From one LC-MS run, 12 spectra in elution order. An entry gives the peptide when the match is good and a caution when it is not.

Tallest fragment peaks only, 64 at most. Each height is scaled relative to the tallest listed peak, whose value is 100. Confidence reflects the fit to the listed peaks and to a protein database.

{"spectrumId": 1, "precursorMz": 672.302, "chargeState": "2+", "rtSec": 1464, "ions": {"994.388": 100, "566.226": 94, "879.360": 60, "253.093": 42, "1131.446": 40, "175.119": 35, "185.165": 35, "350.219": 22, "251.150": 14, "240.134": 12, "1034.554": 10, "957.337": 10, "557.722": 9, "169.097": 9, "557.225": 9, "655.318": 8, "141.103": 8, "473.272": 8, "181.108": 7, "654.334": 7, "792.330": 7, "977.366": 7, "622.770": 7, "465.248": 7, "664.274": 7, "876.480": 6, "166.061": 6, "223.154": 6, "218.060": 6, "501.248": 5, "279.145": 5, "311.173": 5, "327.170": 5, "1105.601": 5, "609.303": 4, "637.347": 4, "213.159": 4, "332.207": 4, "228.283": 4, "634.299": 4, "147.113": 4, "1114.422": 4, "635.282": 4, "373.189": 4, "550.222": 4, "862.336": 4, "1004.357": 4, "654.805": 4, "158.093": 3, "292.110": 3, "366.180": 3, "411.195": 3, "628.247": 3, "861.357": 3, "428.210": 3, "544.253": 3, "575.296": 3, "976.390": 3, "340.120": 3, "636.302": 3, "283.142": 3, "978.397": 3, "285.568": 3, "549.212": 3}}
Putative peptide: VIHDSQNN(-nh3)YDR (low, 45%); else VIHDSQN(-nh3)NYDR (very low, 20%)
Identified fragments, assuming the first: y1-NH3 at 158.093, y1 at 175.119, a2 at 185.165, b2 at 213.159, IH-CO internal at 223.154, IH internal at 251.150, HD internal at 253.093, b3-H2O at 332.207, b3 at 350.219, IHD internal at 366.180, b4 at 465.248, y4 at 550.222, y9-H2O++ at 557.225, y9-H2O++ M+1 at 557.722, y9++ at 566.226, y10++ at 622.770, y5 at 664.274, y6 at 792.330, y7-H2O at 861.357, y7-NH3 at 862.336, y7 at 879.360, y8-NH3 at 977.366, y8 at 994.388, y9-NH3 at 1114.422, y9 at 1131.446

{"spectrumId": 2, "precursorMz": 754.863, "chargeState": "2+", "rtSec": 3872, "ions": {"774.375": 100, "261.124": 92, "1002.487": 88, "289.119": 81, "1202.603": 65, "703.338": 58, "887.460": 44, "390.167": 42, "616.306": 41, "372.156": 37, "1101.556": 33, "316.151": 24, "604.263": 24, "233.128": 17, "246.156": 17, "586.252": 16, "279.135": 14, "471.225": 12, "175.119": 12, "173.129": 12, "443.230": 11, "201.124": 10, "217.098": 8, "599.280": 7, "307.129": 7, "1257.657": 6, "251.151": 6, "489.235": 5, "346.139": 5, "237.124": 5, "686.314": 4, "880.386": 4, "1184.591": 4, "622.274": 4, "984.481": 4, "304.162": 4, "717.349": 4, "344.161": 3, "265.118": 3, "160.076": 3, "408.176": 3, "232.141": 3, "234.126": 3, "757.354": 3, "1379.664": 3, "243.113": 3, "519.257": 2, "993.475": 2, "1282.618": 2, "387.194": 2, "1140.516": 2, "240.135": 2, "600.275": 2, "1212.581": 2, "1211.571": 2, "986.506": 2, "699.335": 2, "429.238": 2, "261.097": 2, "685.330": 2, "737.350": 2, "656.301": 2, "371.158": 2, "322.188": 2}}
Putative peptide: (ac)-TYTVDIASPSGEAR (high, 85%)
Identified fragments: TV-CO internal at 173.129, y1 at 175.119, TV internal at 201.124, YT-CO internal at 237.124, y2 at 246.156, YT internal at 265.118, a2 at 279.135, b2-H2O at 289.119, b2 at 307.129, TVD internal at 316.151, PSGE internal at 371.158, b3-H2O at 390.167, b3 at 408.176, TVDI internal at 429.238, b4-H2O at 489.235, y5 at 519.257, y6-NH3 at 599.280, b5-H2O at 604.263, y6 at 616.306, b5 at 622.274, y7-H2O at 685.330, y7-NH3 at 686.314, y7 at 703.338, b6-H2O at 717.349, y8-NH3 at 757.354, y8 at 774.375, y9 at 887.460, y10-H2O at 984.481, y10 at 1002.487, y11 at 1101.556, y12-H2O at 1184.591, y12 at 1202.603

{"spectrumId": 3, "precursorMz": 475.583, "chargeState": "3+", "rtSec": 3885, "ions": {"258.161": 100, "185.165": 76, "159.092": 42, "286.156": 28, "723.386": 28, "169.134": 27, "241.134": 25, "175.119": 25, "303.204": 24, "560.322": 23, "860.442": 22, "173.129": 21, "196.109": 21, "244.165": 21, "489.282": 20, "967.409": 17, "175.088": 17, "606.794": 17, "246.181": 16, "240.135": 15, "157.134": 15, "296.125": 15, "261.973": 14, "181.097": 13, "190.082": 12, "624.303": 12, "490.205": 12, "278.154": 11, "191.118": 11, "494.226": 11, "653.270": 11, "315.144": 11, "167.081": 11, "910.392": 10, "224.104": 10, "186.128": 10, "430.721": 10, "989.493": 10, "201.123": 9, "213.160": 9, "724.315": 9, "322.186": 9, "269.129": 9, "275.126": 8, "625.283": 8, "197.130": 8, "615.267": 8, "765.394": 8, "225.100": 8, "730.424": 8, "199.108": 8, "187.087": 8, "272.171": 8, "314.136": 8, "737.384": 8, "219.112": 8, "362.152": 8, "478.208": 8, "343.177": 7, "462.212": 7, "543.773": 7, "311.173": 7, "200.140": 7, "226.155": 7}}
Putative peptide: VIGS(-h2o)PEHYAWGVK (high, 85%)
Identified fragments: immonium W at 159.092, a2 at 185.165, b2 at 213.160, GS(-h2o)P internal at 224.104, IGS(-h2o) internal at 240.135, y2 at 246.181, S(-h2o)PE internal at 296.125, y3 at 303.204, AWG internal at 315.144, WGV internal at 343.177, y7++ at 430.721, YAWG internal at 478.208, y4 at 489.282, y9++ at 543.773, y5 at 560.322, y11++ at 606.794, y6 at 723.386, y7 at 860.442, y8 at 989.493

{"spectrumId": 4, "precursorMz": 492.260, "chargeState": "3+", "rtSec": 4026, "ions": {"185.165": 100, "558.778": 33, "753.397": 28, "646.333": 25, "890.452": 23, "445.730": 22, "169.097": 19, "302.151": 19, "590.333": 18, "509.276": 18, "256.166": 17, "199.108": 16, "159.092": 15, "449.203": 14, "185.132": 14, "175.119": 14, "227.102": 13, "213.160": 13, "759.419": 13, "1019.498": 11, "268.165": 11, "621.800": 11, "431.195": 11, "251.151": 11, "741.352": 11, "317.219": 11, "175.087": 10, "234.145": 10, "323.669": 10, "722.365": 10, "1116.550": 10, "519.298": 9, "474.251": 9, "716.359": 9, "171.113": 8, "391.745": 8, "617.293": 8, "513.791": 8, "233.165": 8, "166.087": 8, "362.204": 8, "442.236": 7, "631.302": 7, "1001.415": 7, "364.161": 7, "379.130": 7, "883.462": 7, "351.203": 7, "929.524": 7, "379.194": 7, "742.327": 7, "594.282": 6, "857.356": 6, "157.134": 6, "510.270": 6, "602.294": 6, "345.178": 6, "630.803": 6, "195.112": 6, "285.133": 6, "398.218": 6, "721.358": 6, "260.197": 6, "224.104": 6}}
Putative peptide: (fo)-YKEPAVIHFQSK (moderate, 65%); else YK(fo)EPAVIHFQSK (very low, 20%)
Identified fragments, assuming the first: y2 at 234.145, PAV internal at 268.165, b2-H2O at 302.151, y5++ at 323.669, y3-NH3 at 345.178, y3 at 362.204, IHF internal at 398.218, b3-H2O at 431.195, b3 at 449.203, y4 at 509.276, y9++ at 513.791, b5 at 617.293, y5 at 646.333, b6 at 716.359, y6 at 759.419, y8 at 929.524

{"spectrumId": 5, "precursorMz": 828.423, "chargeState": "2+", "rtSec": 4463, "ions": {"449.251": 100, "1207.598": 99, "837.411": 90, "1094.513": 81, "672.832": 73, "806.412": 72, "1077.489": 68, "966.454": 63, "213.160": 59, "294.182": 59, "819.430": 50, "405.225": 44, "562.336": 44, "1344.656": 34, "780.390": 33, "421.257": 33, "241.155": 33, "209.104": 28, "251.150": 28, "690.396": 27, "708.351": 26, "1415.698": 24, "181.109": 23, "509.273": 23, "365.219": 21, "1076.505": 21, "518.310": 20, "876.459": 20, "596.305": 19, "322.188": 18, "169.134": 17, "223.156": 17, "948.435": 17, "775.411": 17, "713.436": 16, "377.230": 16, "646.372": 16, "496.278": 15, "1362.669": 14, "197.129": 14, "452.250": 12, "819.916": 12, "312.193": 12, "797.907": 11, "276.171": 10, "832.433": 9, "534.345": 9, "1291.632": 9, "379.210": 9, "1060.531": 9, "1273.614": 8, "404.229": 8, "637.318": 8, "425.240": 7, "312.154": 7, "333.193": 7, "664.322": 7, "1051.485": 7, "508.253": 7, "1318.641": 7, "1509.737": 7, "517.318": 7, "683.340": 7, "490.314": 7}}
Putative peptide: (+26)-TLAHLQEGPSSGSAFK (moderate, 70%)
Identified fragments: AH-CO internal at 181.109, AH internal at 209.104, a2 at 213.160, HL-CO internal at 223.156, b2 at 241.155, HL internal at 251.150, y2-H2O at 276.171, y2 at 294.182, b3 at 312.193, LAH internal at 322.188, y3 at 365.219, HLQ internal at 379.210, a4 at 421.257, b4 at 449.251, y4 at 452.250, HLQE internal at 508.253, y5 at 509.273, a5 at 534.345, b5 at 562.336, y6 at 596.305, b13-H2O++ at 637.318, y13-NH3++ at 664.322, y13++ at 672.832, y7 at 683.340, b6 at 690.396, y14++ at 708.351, y8 at 780.390, b7 at 819.430, parent-NH3++ at 819.916, y9 at 837.411, b8 at 876.459, y10-H2O at 948.435, y10 at 966.454, y11-H2O at 1076.505, y11-NH3 at 1077.489, y11 at 1094.513, y12 at 1207.598, b13-H2O at 1273.614, b13 at 1291.632, y13 at 1344.656, b14 at 1362.669, y14 at 1415.698, b15 at 1509.737

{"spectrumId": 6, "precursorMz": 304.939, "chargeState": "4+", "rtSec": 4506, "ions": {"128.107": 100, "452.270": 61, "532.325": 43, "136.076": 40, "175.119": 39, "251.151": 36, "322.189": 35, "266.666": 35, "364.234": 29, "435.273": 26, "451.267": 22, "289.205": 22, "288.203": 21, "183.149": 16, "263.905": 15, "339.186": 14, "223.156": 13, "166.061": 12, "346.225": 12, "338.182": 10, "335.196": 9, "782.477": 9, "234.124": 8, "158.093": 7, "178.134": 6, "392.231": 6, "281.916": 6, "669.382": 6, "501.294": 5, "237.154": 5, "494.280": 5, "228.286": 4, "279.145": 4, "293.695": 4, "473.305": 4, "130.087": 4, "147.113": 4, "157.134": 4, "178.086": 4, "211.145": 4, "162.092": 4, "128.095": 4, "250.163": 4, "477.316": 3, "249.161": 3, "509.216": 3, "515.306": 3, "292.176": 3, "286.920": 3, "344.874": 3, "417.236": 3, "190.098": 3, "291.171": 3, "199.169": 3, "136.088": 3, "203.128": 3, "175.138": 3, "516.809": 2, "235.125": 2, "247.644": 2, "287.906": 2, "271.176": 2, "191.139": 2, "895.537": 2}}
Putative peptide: ALHLLHPIFR (high, 95%); else ALHLLHPFIR (very low, 5%)
Identified fragments, assuming the first: a2 at 157.134, y1-NH3 at 158.093, y1 at 175.119, y4++ at 266.666, b3 at 322.189, y5++ at 335.196, y8+++ at 344.874, LHL internal at 364.234, b4 at 435.273, LHLL internal at 477.316, HLLH internal at 501.294, y4-NH3 at 515.306, y8++ at 516.809, y4 at 532.325, y5 at 669.382, b7 at 782.477

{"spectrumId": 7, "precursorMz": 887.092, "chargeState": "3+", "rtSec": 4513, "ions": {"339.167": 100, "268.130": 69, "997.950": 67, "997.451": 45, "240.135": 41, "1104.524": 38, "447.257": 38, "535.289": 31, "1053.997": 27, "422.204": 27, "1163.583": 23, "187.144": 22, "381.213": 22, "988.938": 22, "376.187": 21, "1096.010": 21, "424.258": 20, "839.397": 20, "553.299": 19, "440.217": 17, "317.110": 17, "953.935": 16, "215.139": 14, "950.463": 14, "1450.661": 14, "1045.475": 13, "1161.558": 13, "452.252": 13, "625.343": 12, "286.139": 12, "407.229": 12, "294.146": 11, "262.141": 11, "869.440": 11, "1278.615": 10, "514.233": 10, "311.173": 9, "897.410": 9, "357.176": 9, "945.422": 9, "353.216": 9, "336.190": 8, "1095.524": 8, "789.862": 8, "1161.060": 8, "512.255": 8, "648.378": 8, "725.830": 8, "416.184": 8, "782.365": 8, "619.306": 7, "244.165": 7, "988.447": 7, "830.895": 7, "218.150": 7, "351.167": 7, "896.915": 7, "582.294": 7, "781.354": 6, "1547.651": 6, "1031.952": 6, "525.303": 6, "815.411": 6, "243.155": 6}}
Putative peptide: D(-h2o)GLALTLSNDVQGDDGRPAYGDGKDK (high, 85%)
Identified fragments: LT-CO internal at 187.144, LT internal at 215.139, a3 at 240.135, y2 at 262.141, b3 at 268.130, a4 at 311.173, SND internal at 317.110, b4 at 339.167, a5 at 424.258, y4 at 447.257, b5 at 452.252, a6 at 525.303, b6-H2O at 535.289, b6 at 553.299, y11++ at 582.294, y6 at 619.306, b7-H2O at 648.378, y14++ at 725.830, y15-NH3++ at 781.354, y7 at 782.365, y15++ at 789.862, y16-NH3++ at 830.895, y16++ at 839.397, y17++ at 896.915, y17++ M+1 at 897.410, y18-NH3++ at 945.422, y9 at 950.463, y18++ at 953.935, y19-H2O++ at 988.447, y19-NH3++ at 988.938, y19++ at 997.451, y19++ M+1 at 997.950, y20-NH3++ at 1045.475, y20++ at 1053.997, y21-NH3++ at 1096.010, y21++ at 1104.524, y22++ at 1161.060, y22++ M+1 at 1161.558, y11 at 1163.583, y12 at 1278.615, y14 at 1450.661

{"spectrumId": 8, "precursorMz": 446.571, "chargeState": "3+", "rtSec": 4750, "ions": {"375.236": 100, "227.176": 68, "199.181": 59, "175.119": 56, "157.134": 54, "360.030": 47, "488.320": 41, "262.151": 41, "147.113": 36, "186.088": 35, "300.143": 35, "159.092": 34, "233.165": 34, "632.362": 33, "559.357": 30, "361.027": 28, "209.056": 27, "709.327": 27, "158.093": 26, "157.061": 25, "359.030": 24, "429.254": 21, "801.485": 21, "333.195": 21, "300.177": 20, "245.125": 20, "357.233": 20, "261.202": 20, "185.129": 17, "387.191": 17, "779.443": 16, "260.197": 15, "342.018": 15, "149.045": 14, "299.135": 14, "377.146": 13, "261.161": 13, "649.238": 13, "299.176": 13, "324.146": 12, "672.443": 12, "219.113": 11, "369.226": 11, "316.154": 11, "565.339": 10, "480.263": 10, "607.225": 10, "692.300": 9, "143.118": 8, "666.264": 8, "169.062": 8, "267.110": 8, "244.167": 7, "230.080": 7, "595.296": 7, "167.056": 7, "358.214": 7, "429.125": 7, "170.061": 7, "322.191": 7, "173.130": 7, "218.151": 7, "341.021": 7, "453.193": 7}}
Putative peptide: (ac)-GNWHELAILSR (high, 85%)
Identified fragments: y1-NH3 at 158.093, immonium W at 159.092, y1 at 175.119, a2 at 186.088, y2-NH3 at 245.125, y2 at 262.151, y3 at 375.236, y4 at 488.320, y5 at 559.357, b5-NH3 at 649.238, b5 at 666.264, y6 at 672.443, y7 at 801.485

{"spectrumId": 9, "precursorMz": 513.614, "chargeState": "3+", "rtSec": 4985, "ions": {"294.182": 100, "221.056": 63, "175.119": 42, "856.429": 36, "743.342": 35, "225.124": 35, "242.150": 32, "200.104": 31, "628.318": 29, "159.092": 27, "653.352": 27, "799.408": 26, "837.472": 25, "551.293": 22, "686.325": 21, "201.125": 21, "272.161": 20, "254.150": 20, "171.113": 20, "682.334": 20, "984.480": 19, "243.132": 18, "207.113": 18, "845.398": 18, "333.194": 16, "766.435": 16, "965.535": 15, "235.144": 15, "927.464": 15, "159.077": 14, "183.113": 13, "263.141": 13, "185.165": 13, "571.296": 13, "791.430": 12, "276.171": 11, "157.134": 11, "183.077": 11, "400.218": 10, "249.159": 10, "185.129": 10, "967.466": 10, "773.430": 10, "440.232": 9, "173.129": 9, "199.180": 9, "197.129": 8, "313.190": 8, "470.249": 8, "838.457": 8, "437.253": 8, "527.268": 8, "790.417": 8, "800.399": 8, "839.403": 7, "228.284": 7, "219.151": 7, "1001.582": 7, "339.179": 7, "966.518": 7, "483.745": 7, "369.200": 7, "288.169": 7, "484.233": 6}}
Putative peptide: GLISALQLDTSAH(cam)R (moderate, 75%)
Identified fragments: b2 at 171.113, y1 at 175.119, ISA-H2O internal at 254.150, ISA internal at 272.161, ALQ internal at 313.190, y2 at 369.200, SALQ internal at 400.218, y3 at 440.232, y8-H2O++ at 483.745, y8-NH3++ at 484.233, y4 at 527.268, y5 at 628.318, y6 at 743.342, y7-NH3 at 839.403, y7 at 856.429, y8-NH3 at 967.466, y8 at 984.480

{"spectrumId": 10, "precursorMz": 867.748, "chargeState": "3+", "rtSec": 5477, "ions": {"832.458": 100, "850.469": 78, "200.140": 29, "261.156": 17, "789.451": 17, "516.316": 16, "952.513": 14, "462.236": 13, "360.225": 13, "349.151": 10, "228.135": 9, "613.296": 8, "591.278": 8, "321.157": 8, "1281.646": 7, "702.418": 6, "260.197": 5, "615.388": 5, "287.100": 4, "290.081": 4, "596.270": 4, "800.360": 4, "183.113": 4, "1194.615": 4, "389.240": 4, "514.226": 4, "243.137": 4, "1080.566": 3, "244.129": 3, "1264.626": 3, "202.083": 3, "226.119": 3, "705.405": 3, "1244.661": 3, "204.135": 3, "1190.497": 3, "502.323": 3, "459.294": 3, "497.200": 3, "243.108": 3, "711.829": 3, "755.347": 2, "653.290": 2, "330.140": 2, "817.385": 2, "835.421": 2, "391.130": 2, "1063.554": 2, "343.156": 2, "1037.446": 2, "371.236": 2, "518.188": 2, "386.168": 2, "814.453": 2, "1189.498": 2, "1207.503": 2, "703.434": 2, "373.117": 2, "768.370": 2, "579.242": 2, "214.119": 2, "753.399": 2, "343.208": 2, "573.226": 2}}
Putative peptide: unidentified

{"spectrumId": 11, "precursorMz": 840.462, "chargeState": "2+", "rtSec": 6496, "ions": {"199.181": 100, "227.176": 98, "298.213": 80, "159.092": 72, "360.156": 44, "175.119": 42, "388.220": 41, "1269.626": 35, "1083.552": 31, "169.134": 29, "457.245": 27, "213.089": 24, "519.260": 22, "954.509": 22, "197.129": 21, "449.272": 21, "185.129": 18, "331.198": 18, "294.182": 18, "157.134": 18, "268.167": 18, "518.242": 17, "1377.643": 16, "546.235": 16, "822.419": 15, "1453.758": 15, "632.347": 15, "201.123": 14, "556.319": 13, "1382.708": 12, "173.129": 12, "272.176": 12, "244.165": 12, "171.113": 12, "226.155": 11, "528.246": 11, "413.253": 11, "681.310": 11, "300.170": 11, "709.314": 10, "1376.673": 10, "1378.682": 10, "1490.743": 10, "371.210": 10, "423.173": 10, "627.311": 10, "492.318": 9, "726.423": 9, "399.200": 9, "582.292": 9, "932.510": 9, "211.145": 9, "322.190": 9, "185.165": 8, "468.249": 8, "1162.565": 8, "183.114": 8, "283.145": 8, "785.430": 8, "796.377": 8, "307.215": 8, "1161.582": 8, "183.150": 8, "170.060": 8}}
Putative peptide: LIALWENNK(ac)VYFK (high, 90%)
Identified fragments: IA-CO internal at 157.134, immonium W at 159.092, IA internal at 185.129, a2 at 199.181, b2 at 227.176, LW-CO internal at 272.176, y2 at 294.182, b3 at 298.213, LW internal at 300.170, ALW internal at 371.210, NNK(ac) internal at 399.200, y3 at 457.245, ENNK(ac) internal at 528.246, y4 at 556.319, b6 at 726.423, b8 at 954.509, y8 at 1083.552, y9 at 1269.626, y10 at 1382.708, y11 at 1453.758

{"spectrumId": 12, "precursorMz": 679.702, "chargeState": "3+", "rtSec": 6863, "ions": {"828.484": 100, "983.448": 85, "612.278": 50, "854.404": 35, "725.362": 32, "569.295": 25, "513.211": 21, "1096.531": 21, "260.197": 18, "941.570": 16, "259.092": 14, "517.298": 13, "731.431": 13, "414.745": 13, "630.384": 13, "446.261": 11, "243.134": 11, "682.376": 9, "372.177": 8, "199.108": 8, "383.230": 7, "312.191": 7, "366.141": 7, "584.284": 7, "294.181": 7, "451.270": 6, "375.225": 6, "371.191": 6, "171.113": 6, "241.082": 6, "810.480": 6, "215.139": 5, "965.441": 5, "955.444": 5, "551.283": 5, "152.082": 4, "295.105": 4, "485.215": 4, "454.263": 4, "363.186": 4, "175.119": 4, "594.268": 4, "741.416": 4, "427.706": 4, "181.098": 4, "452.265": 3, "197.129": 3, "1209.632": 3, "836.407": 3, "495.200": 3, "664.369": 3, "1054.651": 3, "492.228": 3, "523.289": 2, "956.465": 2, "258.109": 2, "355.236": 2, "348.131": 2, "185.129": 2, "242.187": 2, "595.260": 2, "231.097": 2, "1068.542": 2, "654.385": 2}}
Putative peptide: (ac)-HDAFVLEEILPTLAADLK (high, 85%)
Identified fragments: a1 at 152.082, PT-CO internal at 171.113, PT-H2O internal at 181.098, LA internal at 185.129, TL-H2O internal at 197.129, PT internal at 199.108, TL internal at 215.139, EE-CO internal at 231.097, EE-H2O internal at 241.082, y2-H2O at 242.187, LE internal at 243.134, AAD internal at 258.109, EE internal at 259.092, y2 at 260.197, LPT-H2O internal at 294.181, b2 at 295.105, LPT internal at 312.191, b3-H2O at 348.131, b6++ at 363.186, b3 at 366.141, LAAD internal at 371.191, LEE internal at 372.177, y3 at 375.225, PTLA internal at 383.230, y8++ at 414.745, b7++ at 427.706, y4 at 446.261, PTLAA internal at 454.263, a4 at 485.215, b8++ at 492.228, b4-H2O at 495.200, b4 at 513.211, y5 at 517.298, PTLAAD internal at 569.295, a5 at 584.284, b5-H2O at 594.268, b5 at 612.278, y6 at 630.384, b6 at 725.362, y7 at 731.431, y8-H2O at 810.480, y8 at 828.484, b7 at 854.404, y9 at 941.570, b8-H2O at 965.441, b8 at 983.448, y10 at 1054.651, a9 at 1068.542, b9 at 1096.531

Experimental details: Taxon: Bombyx mori. The sample: material: whole animal; time: egg, freshly laid (white); stage: egg. Protease: trypsin. Run on Orbitrap Exploris 480, fragmented with HCD.